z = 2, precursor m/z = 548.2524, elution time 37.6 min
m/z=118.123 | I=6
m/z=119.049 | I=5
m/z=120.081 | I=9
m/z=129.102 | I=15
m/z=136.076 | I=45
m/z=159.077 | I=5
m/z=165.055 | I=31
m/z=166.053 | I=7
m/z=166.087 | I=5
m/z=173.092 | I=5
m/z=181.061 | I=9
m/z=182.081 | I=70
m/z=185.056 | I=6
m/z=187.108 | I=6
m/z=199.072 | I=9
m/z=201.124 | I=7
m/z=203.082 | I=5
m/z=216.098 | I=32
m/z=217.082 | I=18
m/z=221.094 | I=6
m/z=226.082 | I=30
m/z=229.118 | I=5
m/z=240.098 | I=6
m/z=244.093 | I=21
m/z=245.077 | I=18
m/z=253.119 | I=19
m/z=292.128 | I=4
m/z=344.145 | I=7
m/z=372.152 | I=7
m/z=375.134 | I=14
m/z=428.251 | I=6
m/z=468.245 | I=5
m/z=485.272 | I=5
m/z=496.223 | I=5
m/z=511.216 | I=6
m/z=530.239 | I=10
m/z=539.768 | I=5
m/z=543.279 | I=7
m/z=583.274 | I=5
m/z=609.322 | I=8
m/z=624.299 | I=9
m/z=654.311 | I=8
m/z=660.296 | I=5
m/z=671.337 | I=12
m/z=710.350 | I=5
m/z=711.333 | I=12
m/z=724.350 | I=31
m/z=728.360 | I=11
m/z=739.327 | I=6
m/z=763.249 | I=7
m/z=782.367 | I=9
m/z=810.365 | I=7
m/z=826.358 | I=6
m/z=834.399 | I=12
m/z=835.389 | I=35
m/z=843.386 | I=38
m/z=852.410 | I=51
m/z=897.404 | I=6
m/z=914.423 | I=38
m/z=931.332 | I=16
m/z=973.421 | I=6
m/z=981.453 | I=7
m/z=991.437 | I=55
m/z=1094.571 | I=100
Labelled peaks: 182.081: y1 +Y, 253.119: y2 +A, 609.322: y5 +KID, 724.350: y6 +D, 852.410: y7 +Q, 981.453: y8 +E, 244.093: b2 +NE, 372.152: b3 +Q, 728.360: b6 +DKI, 843.386: b7 +D, 914.423: b8 +A, 834.399: y7-H2O, 835.389: y7-NH3, 226.082: b2-H2O, 710.350: b6-H2O, 711.333: b6-NH3, 826.358: b7-NH3, 897.404: b8-NH3, 216.098: a2, 201.124: int. ID-CO, 229.118: int. ID, 428.251: int. KIDA, 485.272: int. QDKI, 136.076: Y immonium
Hits:
#1 NEQDKIDAY - 99%
Molecular formula: C46H70N12O19
Monoisotopic mass: 1094.4880 Da
Precursor mass error: +2.0 ppm
Explained intensity: 51%
Cleavages seen: 7 of 8
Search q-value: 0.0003
Taxon: Homo sapiens

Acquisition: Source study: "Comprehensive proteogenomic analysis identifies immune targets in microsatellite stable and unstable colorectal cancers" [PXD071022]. The sample was sourced from Homo sapiens. The peptides were not produced by a protease digestion step. Analysis was carried out on Orbitrap Ascend.